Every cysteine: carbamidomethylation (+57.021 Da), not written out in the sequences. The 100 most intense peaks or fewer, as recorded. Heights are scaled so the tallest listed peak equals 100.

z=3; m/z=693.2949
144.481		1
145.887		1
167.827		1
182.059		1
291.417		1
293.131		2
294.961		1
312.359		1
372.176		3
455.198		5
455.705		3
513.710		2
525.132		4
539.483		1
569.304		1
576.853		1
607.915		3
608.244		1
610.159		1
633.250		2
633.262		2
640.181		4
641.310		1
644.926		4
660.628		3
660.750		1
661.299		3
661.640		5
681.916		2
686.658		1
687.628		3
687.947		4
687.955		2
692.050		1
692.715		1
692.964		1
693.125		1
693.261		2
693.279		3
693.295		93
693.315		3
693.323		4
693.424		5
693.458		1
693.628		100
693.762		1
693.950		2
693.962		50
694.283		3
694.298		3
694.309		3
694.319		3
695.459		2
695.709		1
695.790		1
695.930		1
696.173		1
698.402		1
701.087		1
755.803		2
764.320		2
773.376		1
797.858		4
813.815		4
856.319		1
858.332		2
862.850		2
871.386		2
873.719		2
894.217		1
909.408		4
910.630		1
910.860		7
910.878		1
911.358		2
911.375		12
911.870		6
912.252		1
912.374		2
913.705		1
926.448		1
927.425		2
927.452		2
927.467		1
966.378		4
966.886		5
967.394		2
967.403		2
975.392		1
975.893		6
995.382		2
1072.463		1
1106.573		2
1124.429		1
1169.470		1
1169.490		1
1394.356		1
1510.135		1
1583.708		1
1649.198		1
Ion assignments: 455.198 -> y6(2+) | 569.304 -> b5 | 633.262 -> y8(2+) | 660.628 -> parent-98(3+) | 687.628 -> parent-17(3+) | 693.295 -> parent(3+) | 909.408 -> y6 | 910.860 -> y13(2+) | 911.358 -> y13(2+)+i | 926.448 -> b8 | 966.378 -> b14(2+) | 966.886 -> y14-17(2+) | 967.394 -> y14-17(2+)+i | 975.392 -> y14(2+) | 1169.470 -> b9
Candidate peptides:
  KEPVDEDLY[+79.9663]PEHY[+79.9663]RK [0.99]
PTMs: phosphorylation on Y9 and phosphorylation on Y13
Formula: C86H130N22O34P2
Precursor error: +1.6 ppm
Matched intensity: 30%
Source protein: DNA (cytosine-5)-methyltransferase 1 (DNMT1, P26358)
Residues whose order the peaks leave open: P3-D5, E6-D7, P10-R14

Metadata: Sample species: Homo sapiens. Recorded for this sample: strain: HEK293T; material: cell lysate; extract: TiO2 phosphopeptide enrichment. Protein cleavage by trypsin.